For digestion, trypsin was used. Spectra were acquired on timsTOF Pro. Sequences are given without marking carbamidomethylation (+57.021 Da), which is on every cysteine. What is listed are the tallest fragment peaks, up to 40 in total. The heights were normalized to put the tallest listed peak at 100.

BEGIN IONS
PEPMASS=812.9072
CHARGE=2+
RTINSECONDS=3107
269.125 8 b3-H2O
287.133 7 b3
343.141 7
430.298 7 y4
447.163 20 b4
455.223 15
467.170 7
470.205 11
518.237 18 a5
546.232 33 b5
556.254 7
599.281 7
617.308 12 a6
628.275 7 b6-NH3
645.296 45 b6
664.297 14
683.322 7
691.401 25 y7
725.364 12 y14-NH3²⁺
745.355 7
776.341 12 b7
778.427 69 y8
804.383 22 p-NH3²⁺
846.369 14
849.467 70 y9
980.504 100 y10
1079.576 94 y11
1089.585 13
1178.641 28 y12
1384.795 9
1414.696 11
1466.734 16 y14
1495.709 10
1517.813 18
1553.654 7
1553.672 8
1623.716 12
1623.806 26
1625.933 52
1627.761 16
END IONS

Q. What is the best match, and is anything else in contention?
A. ASQCVVMASSSSILGK
Reliability: 0.99
Next best: none close

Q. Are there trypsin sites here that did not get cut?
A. The peptide contains none.

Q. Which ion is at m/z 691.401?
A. The identity of the m/z 691.401 peak is y7: the last 7 residues (SSSILGK), charge 1+.

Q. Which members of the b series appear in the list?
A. b3, b4, b5, b6 and b7.

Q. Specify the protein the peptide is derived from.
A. LOW QUALITY PROTEIN: macrophage mannose receptor 1-like (LOC123726642, A0ABM3CT58, Salmo salar), residues 1033 to 1048 (shared; other genes: 2).